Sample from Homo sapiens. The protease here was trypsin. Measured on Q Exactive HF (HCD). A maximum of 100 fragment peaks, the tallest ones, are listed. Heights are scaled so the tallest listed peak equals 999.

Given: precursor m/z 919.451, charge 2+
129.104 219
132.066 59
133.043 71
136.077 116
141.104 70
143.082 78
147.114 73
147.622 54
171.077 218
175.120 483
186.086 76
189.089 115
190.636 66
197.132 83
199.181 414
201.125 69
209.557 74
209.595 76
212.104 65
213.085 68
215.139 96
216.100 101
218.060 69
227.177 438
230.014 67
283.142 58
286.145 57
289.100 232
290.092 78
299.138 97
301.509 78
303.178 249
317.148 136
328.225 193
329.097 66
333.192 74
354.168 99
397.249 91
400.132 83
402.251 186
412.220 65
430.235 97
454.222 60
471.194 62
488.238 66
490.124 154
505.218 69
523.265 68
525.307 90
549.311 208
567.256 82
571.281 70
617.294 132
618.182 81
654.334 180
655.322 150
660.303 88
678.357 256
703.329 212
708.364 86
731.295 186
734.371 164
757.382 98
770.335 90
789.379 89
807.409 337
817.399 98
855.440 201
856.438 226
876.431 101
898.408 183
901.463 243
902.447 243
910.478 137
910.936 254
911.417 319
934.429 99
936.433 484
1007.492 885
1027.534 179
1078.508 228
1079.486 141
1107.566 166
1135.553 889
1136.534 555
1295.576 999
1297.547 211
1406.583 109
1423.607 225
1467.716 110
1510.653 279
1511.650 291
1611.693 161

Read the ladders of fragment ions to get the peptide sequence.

For precursor m/z 919.451 and charge 2+: neutral mass 1836.887 Da.

From the C-terminus, the y series, with water plus one proton (19.018) as its origin:
y1 175.120: +156.102 = R
y2 303.178: +128.058 = Q
y3 402.251: +99.073 = V
y4 549.311: +147.060 = F
y5 678.357: +129.046 = E
y6 807.409: +129.052 = E
y7 936.433: +129.024 = E
y9 1078.508: +142.075 = a mass that would fit A + A
y11 1295.576: +217.068 = possibly C(+57.02) + G (order not shown)
y13 1510.653: +215.077 = possibly N + T, or Q + S (order not shown)
y14 1611.693: +101.040 = T
The whole peptide (MH+) lies 226.20 above the last y ion, matching an unassigned stretch

b ions: N-terminus first, starting mass one proton (1.007):
b2 227.177: +226.170 = a mass that would fit L/I + L/I
b3 328.225: +101.048 = T
b? 902.447: +574.222 = an unassigned stretch

What the steps support is [226.170]T[215.077][217.068][142.075]EEEFVQR; they leave the rest open.

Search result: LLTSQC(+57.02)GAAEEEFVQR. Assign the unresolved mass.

LL weighs 226.168, for the gap of 226.170.
SQ weighs 215.091, for the gap of 215.077.
C(+57.02)G weighs 217.052, for the gap of 217.068.
AA weighs 142.074, for the gap of 142.075.
The peptide's calculated mass is 1836.868 Da.

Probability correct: 99%
Peaks accounted for: 1295.576 = y11, 1135.553 = y10, 1007.492 = y8, 936.433 = y7, 175.120 = y1, 227.177 = b2, 199.181 = a2, 807.409 = y6, 1511.650 = y13+i, 1510.653 = y13, 678.357 = y5, 910.936 = precursor-NH3(2+), 303.178 = y2, 902.447 = b9, 289.100 = internal QC(+57.02), 1078.508 = y9, 1423.607 = y12, 171.077 = internal TS-H2O, 703.329 = y12-H2O(2+), 549.311 = y4, 328.225 = b3, 402.251 = y3, 1611.693 = y14, 317.148 = internal TSQ, 189.089 = internal TS, 1406.583 = y12-NH3, 216.100 = internal SQ, 430.235 = internal LTSQ, 299.138 = internal TSQ-H2O, 215.139 = internal LT, 397.249 = b4-H2O, 525.307 = b5-H2O, 789.379 = y6-H2O, 143.082 = internal AA, 133.043 = Imm-C(cam), 218.060 = internal C(+57.02)G